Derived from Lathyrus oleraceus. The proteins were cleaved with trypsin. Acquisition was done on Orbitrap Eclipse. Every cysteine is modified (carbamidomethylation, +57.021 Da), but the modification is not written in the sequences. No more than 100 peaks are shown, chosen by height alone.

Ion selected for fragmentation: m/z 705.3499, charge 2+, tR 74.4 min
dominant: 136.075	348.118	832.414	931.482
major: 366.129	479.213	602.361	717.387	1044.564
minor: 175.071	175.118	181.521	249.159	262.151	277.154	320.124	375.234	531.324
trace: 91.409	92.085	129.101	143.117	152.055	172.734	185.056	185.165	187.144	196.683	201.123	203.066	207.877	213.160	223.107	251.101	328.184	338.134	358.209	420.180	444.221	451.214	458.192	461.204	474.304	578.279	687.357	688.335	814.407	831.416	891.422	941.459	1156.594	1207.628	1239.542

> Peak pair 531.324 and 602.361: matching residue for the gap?
The two peaks differ by 71.037; this matches alanine (A), residue mass 71.037.

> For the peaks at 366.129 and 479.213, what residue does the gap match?
That is a gap of 113.084, so it matches leucine or isoleucine (L/I) (residue mass 113.084).

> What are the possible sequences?
DSYLVDDAGVLSR (prob. 0.99)

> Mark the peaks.
immonium Y = 136.08, a2 = 175.07, y1 = 175.12, b2-H2O = 185.06, int. LV-CO = 185.17, int. LS = 201.12, b2 = 203.07, int. LV = 213.16, int. SY-CO = 223.11, int. YL-CO = 249.16, int. SY = 251.10, y2 = 262.15, int. YL = 277.15, int. LVD = 328.18, a3 = 338.13, b3-H2O = 348.12, y3-NH3 = 358.21, b3 = 366.13, y3 = 375.23, b4-H2O = 461.20, y4 = 474.30, b4 = 479.21, y5 = 531.32, b5 = 578.28, y6 = 602.36, y7 = 717.39, y8-H2O = 814.41, y8 = 832.41, y9 = 931.48, y10 = 1044.56, y11 = 1207.63